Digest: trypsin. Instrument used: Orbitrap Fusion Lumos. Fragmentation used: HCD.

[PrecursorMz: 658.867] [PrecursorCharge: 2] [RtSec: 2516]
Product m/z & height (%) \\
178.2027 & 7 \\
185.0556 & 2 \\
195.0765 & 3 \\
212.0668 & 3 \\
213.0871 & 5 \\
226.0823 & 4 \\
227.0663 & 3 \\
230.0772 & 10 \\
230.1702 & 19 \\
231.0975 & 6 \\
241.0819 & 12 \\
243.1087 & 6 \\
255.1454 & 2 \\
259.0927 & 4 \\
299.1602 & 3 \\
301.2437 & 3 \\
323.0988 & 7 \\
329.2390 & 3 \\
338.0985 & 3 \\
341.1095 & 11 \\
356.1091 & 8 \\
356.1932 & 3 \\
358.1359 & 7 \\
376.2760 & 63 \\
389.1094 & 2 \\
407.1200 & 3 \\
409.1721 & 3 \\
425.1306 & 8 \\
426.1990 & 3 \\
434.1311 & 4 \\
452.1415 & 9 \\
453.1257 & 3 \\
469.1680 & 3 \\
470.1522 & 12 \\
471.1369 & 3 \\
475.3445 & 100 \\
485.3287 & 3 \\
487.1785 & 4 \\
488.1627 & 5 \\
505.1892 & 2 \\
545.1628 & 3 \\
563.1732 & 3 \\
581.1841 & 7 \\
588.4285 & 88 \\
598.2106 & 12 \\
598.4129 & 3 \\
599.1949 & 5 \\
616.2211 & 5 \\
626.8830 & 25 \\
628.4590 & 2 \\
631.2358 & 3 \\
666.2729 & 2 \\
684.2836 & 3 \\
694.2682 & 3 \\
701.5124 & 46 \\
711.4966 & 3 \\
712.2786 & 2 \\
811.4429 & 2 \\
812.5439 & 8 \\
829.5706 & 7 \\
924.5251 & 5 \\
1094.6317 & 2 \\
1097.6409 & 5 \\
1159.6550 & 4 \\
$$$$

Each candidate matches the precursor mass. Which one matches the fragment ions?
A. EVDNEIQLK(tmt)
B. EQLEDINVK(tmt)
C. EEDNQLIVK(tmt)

Select C (EEDNQLIVK(tmt)). Ion matches (b and y): 1 for A, 2 for B and 8 for C.

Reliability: secure, 99%
Labelled peaks:
int. DN 230.0772
tag ion 230.1702
a2 231.0975
b2-H2O 241.0819
int. NQ 243.1087
b2 259.0927
b3-H2O 356.1091
int. NQL 356.1932
int. DNQ 358.1359
y1 376.2760
b4-H2O 470.1522
b4-NH3 471.1369
y2 475.3445
int. EDNQ 487.1785
b4 488.1627
y3 588.4285
b5-H2O 598.2106
b5-NH3 599.1949
b5 616.2211
y4 701.5124
b6-NH3 712.2786
y5-NH3 812.5439
y5 829.5706